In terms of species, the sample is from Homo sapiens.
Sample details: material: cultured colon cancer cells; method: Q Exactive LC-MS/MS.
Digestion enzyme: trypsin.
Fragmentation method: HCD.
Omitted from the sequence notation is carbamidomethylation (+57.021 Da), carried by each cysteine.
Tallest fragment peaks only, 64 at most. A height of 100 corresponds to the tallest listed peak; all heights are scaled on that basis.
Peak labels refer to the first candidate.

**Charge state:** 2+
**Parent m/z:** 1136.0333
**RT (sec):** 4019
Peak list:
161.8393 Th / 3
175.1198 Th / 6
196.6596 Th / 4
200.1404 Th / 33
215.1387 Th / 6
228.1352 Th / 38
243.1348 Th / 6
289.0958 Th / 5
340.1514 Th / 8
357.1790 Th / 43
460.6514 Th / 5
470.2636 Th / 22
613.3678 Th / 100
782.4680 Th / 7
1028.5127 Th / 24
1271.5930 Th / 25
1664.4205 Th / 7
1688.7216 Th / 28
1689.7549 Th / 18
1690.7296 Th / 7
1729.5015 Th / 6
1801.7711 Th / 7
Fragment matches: y1 at 175.1198, y5 at 613.3678, y9 at 1028.5127, y11 at 1271.5930, y14 at 1688.7216, b2 at 228.1352, b3 at 357.1790, b4 at 470.2636, b3-NH3 at 340.1514, a2 at 200.1404, int. IE-CO at 215.1387, int. IE at 243.1348, int. CQ at 289.0958
Peptide call: NIELICQENEGENDPVLQ(+0.98)R
Confidence in the match: probable
Molecular formula: C93H151N27O37S
Monoisotopic mass: 2270.0485 Da
Error: +1.6 ppm
Share of listed intensity explained: 84%
Bonds covered: 8 of 18
Protein match: Microtubule-associated protein RP/EB family member 1 (MAPRE1, Q15691)
Protein positions: 223-241
Neutral mass: 2270.052 Da
Residues whose order the peaks leave open: N1-I2, C6-E8, N9-E10, G11-D14, P15-Q18